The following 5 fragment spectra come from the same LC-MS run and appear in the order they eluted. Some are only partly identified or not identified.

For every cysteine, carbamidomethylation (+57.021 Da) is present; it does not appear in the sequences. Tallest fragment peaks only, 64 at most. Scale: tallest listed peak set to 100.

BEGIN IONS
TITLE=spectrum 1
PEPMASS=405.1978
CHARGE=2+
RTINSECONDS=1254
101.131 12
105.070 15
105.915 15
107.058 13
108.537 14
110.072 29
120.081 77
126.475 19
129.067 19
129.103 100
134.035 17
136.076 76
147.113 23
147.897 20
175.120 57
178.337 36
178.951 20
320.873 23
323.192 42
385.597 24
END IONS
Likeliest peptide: unassigned
Observed mass: 808.381 Da

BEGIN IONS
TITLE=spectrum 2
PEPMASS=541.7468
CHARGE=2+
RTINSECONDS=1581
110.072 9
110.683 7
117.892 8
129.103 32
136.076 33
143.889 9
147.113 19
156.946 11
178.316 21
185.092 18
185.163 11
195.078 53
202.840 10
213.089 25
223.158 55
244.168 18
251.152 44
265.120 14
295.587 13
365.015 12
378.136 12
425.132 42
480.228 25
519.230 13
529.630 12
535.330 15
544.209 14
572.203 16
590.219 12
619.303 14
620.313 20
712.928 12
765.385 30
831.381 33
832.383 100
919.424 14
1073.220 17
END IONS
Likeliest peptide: unidentified
Observed mass: 1081.479 Da

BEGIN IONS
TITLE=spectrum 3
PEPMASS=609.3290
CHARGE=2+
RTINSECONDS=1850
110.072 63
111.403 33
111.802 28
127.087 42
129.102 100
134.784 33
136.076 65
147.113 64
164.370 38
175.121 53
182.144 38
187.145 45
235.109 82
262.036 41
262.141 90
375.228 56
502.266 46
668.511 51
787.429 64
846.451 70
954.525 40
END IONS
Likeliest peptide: none found
Observed mass: 1216.643 Da

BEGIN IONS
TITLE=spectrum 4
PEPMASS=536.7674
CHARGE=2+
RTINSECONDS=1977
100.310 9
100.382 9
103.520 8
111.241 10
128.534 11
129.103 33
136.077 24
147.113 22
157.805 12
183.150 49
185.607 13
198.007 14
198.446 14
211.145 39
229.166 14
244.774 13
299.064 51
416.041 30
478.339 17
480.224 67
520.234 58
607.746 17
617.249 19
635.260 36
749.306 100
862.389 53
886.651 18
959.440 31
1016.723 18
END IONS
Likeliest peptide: none found
Observed mass: 1071.520 Da

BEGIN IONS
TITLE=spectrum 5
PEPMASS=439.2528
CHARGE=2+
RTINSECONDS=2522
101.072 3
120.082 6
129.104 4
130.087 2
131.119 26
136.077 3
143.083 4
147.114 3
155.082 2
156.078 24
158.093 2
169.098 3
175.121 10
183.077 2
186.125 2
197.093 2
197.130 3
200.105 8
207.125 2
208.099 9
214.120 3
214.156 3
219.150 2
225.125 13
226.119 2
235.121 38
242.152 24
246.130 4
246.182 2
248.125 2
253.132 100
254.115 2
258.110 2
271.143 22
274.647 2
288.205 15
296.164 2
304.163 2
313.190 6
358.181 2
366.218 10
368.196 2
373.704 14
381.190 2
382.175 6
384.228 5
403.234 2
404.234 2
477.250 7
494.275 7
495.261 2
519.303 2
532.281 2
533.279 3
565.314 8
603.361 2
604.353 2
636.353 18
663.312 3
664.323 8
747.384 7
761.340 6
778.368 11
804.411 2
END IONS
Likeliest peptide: unidentified
Observed mass: 876.491 Da

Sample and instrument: In terms of species, the sample is from Homo sapiens. The sample: strain: RKO; material: cell lysate; health: colorectal cancer; treatment: vehicle (DMSO). Digest: trypsin. Mass spectrometer Orbitrap Fusion Lumos, fragmentation HCD.